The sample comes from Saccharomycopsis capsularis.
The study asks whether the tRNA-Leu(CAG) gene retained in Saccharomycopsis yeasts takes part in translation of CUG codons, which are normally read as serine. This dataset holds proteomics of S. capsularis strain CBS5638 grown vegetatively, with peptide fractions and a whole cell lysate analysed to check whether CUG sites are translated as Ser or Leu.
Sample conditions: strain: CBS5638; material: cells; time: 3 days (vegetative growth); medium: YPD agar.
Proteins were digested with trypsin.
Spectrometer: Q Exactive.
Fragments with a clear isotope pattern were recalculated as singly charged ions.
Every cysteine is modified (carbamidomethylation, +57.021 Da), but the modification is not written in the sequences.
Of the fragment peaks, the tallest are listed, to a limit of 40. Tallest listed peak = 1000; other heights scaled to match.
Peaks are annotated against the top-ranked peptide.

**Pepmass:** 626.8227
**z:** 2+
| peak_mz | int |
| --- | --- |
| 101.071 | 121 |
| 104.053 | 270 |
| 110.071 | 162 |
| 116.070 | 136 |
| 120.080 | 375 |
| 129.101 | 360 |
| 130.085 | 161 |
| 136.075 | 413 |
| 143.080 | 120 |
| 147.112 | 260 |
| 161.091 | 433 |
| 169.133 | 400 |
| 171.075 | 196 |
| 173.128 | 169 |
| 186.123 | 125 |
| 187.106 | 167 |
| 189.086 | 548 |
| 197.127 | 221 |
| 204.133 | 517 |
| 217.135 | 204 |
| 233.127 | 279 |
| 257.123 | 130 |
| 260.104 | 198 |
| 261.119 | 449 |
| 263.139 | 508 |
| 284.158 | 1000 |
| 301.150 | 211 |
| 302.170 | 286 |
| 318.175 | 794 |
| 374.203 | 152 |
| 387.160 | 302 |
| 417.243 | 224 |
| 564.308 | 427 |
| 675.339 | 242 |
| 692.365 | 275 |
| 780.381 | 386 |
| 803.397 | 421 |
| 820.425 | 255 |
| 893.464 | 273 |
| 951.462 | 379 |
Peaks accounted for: 147.112 is y(1) +K, 204.133 is y(2) +G, 318.175 is y(3) +N, 417.243 is y(4) +V, 564.308 is y(5) +F, 692.365 is y(6) +Q, 820.425 is y(7) +Q, 951.462 is y(8) +M, 189.086 is b(2) +TS, 302.170 is b(3) +L, 129.101 is y(1)-H2O, 130.085 is y(1)-NH3, 186.123 is y(2)-H2O, 187.106 is y(2)-NH3, 301.150 is y(3)-NH3, 675.339 is y(6)-NH3, 803.397 is y(7)-NH3, 171.075 is b(2)-H2O, 284.158 is b(3)-H2O, 161.091 is a(2), 257.123 is internal QQ, 260.104 is internal MQ, 101.071 is imm. Q, 104.053 is imm. M, 120.080 is imm. F
Proposed peptides:
1. TSLMQQFVNGK (very strong)
Modified residues: none
Chemical formula: C54H89N15O17S
Calculated mass: 1251.6282 Da
Intensity explained: 67%
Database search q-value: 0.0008
Neutral mass: 1251.631 Da